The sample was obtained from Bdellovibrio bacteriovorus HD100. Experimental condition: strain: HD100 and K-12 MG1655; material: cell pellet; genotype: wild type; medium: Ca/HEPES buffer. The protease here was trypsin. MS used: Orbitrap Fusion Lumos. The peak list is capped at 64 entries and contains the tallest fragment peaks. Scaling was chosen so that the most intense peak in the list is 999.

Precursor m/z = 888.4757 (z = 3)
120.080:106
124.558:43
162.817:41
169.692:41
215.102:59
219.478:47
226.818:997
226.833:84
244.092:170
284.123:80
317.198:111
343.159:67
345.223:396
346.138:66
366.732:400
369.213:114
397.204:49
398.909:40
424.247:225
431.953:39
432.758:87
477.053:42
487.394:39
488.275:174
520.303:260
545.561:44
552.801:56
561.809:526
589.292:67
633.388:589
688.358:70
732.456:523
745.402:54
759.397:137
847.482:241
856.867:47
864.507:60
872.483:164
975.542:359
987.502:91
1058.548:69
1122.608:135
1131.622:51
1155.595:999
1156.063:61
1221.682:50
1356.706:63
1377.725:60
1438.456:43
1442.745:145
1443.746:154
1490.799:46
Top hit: (tmtpro)-SQLVDQFVSSLPADIAVEDGIR (almost certain)
Chemical formula: C111[13C]7H192N28[15N]2O39
Mass error: -3.2 ppm
Explained intensity: 59%
Backbone bonds with an ion: 15 of 21
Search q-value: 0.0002
From protein: Holliday junction branch migration complex subunit RuvA (ruvA, Q6MKB7)
Location: 164-185
Order taken from the database: S1-Q2, S9-L11, E18-D19, G20-R22
Matched peaks: 120.080 -> immonium F | 215.102 -> internal VD | 244.092 -> internal DQ | 284.123 -> internal PAD | 343.159 -> internal VDQ | 345.223 -> y3 | 369.213 -> internal SLPA | 397.204 -> internal LPAD | 520.303 -> b2 | 589.292 -> y5 | 633.388 -> b3 | 688.358 -> y6 | 732.456 -> b4 | 759.397 -> y7 | 847.482 -> b5 | 872.483 -> y8 | 975.542 -> b6 | 987.502 -> y9 | 1058.548 -> y10 | 1122.608 -> b7 | 1155.595 -> y11 | 1221.682 -> b8 | 1377.725 -> b10-H2O | 1442.745 -> y14 | 1443.746 -> y14 iso1